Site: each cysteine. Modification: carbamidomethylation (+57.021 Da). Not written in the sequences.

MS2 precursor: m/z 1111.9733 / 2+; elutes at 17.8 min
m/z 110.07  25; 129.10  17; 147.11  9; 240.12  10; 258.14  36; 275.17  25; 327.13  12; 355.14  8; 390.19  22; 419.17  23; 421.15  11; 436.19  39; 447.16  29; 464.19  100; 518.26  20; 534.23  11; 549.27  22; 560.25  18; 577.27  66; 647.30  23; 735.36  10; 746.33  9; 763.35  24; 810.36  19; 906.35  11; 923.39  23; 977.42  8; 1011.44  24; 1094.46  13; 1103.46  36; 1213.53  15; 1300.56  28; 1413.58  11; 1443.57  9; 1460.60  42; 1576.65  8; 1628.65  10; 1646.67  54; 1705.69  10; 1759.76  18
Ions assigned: 110.07 is H immonium, 147.11 is y1, 258.14 is y2-NH3, 275.17 is y2, 327.13 is b3, 390.19 is y3, 436.19 is a4, 447.16 is b4-NH3, 464.19 is b4, 518.26 is y4, 549.27 is a5, 560.25 is b5-NH3, 577.27 is b5, 647.30 is y5, 735.36 is a6, 746.33 is b6-NH3, 763.35 is b6, 810.36 is y6, 906.35 is b7-NH3, 923.39 is b7, 977.42 is y16++, 1011.44 is y8, 1103.46 is prec-NH3++, 1213.53 is y10, 1300.56 is y11, 1413.58 is b12, 1443.57 is y12-NH3, 1460.60 is y12, 1576.65 is b13, 1628.65 is y13-H2O, 1646.67 is y13, 1705.69 is b14, 1759.76 is y14
Match: (+26.02)-QDGHLWCSTTSNYEQDQK
Est. probability: 0.80
Lower-ranked matches: none
Precursor neutral mass: 2221.932 Da

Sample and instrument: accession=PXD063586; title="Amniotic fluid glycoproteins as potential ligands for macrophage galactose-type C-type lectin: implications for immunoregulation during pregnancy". The analysed material came from Homo sapiens. Sample conditions: material: amniotic fluid. The enzyme used for digestion was trypsin. Spectra from Orbitrap Exploris 480.